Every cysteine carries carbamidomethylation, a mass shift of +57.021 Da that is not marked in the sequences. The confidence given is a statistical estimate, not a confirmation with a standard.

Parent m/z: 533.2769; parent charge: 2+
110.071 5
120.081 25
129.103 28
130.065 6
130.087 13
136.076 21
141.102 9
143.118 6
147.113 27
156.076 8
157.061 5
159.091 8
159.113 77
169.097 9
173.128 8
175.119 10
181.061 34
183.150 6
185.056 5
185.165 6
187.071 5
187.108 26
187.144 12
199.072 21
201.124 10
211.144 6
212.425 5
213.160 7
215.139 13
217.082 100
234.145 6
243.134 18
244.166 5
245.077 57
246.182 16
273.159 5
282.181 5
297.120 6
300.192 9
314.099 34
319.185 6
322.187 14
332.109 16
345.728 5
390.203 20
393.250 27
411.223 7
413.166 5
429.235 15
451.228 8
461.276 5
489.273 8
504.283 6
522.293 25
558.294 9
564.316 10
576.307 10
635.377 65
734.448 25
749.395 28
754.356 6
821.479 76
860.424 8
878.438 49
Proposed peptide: DESVLEFVK, secure, 99%
Modifications: none
Formula: C48H76N10O17
Calculated monoisotopic mass: 1064.5390 Da
Mass error: +0.2 ppm
Matched intensity: 67%
Bond coverage: 7 of 8
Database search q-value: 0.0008
Source protein: Prolyl 3,4-dihydroxylase TPA1 (TPA1, P40032)
Measured neutral mass: 1064.539 Da
Annotated peaks: {"120.08": "F immonium", "129.10": "y(1)-H2O", "130.09": "y(1)-NH3", "147.11": "y(1)", "159.11": "int(SV-CO)", "169.10": "int(SV-H2O)", "185.17": "int(VL-CO)", "187.11": "int(SV)", "213.16": "int(VL)", "215.14": "int(LE-CO)", "217.08": "a(2)", "243.13": "int(LE)", "245.08": "b(2)", "246.18": "y(2)", "282.18": "int(SVL-H2O)", "300.19": "int(SVL)", "314.10": "b(3)-H2O", "332.11": "b(3)", "390.20": "int(LEF)", "393.25": "y(3)", "413.17": "b(4)-H2O", "429.24": "int(ESVL)", "489.27": "int(VLEF)", "504.28": "y(4)-H2O", "522.29": "y(4)", "635.38": "y(5)", "734.45": "y(6)", "821.48": "y(7)"}

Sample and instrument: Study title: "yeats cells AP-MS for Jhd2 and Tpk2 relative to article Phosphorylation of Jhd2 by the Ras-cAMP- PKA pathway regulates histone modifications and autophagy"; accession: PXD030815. This one is from Saccharomyces cerevisiae. The digestion used trypsin. How were the spectra acquired? On Q Exactive HF, using HCD.